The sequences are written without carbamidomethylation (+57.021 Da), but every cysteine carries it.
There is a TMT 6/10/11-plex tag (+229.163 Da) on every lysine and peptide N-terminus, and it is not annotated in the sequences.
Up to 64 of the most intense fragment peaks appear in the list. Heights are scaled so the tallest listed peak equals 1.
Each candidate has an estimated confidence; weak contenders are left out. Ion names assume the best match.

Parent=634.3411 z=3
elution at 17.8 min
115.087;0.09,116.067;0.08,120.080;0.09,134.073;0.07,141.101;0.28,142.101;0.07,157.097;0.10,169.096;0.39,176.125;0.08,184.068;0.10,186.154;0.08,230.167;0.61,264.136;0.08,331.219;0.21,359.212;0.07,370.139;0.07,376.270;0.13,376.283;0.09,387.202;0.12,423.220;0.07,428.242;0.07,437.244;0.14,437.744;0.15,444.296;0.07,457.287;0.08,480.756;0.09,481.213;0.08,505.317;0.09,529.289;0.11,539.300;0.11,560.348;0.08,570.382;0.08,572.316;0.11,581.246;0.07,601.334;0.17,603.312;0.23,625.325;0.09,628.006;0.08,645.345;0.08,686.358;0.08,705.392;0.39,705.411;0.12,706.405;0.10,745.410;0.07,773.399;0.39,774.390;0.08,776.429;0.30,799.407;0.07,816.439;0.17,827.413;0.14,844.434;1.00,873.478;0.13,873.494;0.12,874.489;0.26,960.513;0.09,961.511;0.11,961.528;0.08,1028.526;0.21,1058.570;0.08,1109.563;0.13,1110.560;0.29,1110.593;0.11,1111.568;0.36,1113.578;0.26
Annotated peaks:
376.270,y(1) +K
505.317,y(2) +E
705.392,y(4) +AE
776.429,y(5) +A
873.494,y(6) +P
437.244,y(6)(2+)
960.513,y(7) +S
480.756,y(7)(2+)
529.289,y(8)(2+) +P
331.219,b(1) +T
572.316,b(4) +PGS
686.358,b(5) +N
773.399,b(6) +S
844.434,b(7) +A
1028.526,b(9) +PS
428.242,y(6)-H2O(2+)
1110.593,y(9)-H2O
1111.568,y(9)-NH3
827.413,b(7)-NH3
457.287,a(3)
816.439,a(7)
141.101,int. AP-CO
169.096,int. AP
230.167,tag ion
437.744,y(6)(2+) isotope
Putative peptide: TPGSNSAPSPAAEEK [high]
Mods: only the fixed ones
Molecular formula: C75[13C]8H135N19[15N]2O29
Matched intensity: 58%
Cleavages seen: 11 of 14
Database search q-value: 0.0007
Neutral mass: 1900.001 Da
Residues the ladder does not order: P2-S4, A12-E13

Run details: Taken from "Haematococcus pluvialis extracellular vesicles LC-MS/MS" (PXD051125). Sample details: organism: Haematococcus pluvialis; material: extracellular vesicles from culture medium; treatment: high light (350 µmol/m2/s) and sodium acetate (45 mM) stress; extract: exosome protein extraction kit, tryptic peptides; method: TMT labelling, HPLC fractionation, LC-MS/MS. Protein cleavage by trypsin.